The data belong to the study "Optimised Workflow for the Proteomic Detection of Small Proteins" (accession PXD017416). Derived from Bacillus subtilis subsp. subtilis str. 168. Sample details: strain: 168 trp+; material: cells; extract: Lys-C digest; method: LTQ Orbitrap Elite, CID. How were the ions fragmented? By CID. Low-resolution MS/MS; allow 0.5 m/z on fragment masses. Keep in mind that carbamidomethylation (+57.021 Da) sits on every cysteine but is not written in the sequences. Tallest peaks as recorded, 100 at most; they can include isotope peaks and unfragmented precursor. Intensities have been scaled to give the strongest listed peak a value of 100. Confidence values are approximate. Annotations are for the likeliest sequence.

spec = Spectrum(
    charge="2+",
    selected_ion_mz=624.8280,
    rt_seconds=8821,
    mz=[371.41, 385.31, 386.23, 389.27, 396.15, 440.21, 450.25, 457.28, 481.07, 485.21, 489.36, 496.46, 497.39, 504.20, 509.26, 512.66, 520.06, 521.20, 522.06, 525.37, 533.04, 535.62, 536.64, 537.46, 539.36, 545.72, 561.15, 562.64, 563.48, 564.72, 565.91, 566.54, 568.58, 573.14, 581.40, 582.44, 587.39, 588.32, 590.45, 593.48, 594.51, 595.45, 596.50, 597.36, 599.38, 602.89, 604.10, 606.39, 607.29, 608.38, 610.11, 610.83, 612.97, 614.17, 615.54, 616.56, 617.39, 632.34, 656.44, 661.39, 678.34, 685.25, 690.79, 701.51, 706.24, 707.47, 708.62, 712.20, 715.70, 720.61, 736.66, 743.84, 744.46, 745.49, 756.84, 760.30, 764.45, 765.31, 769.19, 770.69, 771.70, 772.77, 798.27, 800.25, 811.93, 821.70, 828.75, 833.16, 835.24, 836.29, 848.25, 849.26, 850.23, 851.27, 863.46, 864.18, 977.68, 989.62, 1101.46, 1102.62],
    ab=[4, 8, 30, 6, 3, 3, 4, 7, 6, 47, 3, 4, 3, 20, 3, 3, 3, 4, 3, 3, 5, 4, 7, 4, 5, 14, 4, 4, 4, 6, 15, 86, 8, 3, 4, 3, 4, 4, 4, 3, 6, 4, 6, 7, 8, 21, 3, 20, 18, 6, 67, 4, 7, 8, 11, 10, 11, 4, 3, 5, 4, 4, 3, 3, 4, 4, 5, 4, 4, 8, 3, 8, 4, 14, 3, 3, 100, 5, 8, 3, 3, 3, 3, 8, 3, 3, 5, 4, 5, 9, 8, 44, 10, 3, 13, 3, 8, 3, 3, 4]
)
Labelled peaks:
- b3, 386.23
- y3, 389.27
- a4, 457.28
- b4, 485.21
- y4, 504.20
- y9^2, 545.72
- y5-H2O, 599.38
- y5, 617.39
- b5, 632.34
- b6, 745.49
- y6, 764.45
- y6+i, 765.31
- y7, 863.46
- b8, 989.62
- b9, 1102.62
Shortlist:
1) [Carbamyl]-DINVFIDELK: 90%
Modifications: carbamylation on the N-terminus
Molecular formula: C56H89N13O19
Theoretical neutral mass: 1247.6398 Da
Mass error: +1.3 ppm
Cleavages seen: 8 of 9
Protein: Transcriptional repressor NrdR (nrdR, Q45549)
Location: 136-145
Protein's organism: Bacillus subtilis
Observed mass: 1247.641 Da